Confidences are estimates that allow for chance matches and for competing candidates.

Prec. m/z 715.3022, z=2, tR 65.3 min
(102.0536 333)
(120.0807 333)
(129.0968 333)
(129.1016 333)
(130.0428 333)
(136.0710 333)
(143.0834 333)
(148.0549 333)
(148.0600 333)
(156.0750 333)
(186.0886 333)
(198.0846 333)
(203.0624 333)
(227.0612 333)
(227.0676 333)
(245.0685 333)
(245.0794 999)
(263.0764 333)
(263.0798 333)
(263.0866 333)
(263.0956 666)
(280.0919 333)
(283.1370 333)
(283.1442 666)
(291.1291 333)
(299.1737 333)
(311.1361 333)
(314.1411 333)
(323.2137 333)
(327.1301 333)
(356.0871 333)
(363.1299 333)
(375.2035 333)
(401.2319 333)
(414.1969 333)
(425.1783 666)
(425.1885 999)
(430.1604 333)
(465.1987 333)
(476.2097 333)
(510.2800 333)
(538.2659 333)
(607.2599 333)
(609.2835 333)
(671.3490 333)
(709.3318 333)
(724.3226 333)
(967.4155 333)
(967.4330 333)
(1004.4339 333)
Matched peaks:
* 102.0536 = immonium E
* 120.0807 = immonium F
* 148.0600 = y1
* 245.0794 = y2-H2O
* 263.0866 = y2
* 283.1442 = a2
* 311.1361 = b2
* 375.2035 = int FNI
* 414.1969 = int NIAD
* 425.1783 = b3
* 538.2659 = b4
* 724.3226 = b6
* 967.4155 = b8
Best match: YFNIADNEAEDE
Match probability: 0.99
PTMs: none; Error: +15.2 ppm; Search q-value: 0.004; Organism: Chlamydomonas reinhardtii; Cleavage: one end was not made by the enzyme; Residues whose order the peaks leave open: Y1-F2, A5-D6, N7-E8, A9-E10

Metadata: Taxonomy: Chlamydomonas reinhardtii. Digested with trypsin. For these measurements the instrument was TripleTOF 5600.